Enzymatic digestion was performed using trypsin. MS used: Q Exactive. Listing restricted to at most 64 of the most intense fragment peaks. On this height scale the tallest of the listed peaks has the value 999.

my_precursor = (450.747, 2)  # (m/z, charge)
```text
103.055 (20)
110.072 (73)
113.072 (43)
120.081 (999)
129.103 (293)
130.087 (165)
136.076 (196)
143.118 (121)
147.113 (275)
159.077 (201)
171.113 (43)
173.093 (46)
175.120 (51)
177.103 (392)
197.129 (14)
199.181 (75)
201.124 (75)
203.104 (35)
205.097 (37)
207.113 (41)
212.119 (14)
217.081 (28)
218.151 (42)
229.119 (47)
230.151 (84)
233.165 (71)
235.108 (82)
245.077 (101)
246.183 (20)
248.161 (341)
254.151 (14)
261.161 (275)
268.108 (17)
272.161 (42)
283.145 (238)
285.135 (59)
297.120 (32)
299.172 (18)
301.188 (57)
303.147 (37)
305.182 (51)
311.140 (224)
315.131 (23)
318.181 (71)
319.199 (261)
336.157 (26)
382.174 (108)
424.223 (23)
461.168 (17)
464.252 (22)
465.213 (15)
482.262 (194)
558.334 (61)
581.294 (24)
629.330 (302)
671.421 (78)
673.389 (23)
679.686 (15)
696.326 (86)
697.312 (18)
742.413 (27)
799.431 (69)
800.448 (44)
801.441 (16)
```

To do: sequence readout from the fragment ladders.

Precursor (2+) at m/z 450.747: neutral mass 899.479 Da.

y ladder from the C-terminus, baseline water + proton = 19.018:
y1 147.113: +128.095 = K
y2 248.161: +101.048 = T
y3 319.199: +71.038 = A
y4 482.262: +163.063 = Y
y5 629.330: +147.068 = F
y6 742.413: +113.083 = L/I
y7 799.431: +57.018 = G
Last y -> MH+ (whole peptide): 101.06 = T

b ladder, starting at 1.007 for a proton, read from the N-terminus:
b2 159.077: +158.070 = possibly A + S, or G + T
b3 272.161: +113.084 = L/I

Matched to TGIFYATK, 899.475 Da calc. These steps cannot tell L from I.

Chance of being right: 99%
Peak identities: 120.081: immonium F; 248.161: y2; 629.330: y5; 129.103: y1-H2O; 147.113: y1; 261.161: int(IF); 319.199: y3; 283.145: int(FY-CO); 311.140: int(FY); 159.077: b2; 136.076: immonium Y; 482.262: y4; 130.087: y1-NH3; 143.118: int(GI-CO); 382.174: int(FYA); 230.151: y2-H2O; 235.108: int(YA); 233.165: int(IF-CO); 318.181: int(GIF); 799.431: y7; 301.188: y3-H2O; 173.093: int(AT); 171.113: int(GI); 272.161: b3; 207.113: int(YA-CO); 742.413: y6; 336.157: int(YAT); 424.223: int(IFY); 464.252: y4-H2O; 254.151: b3-H2O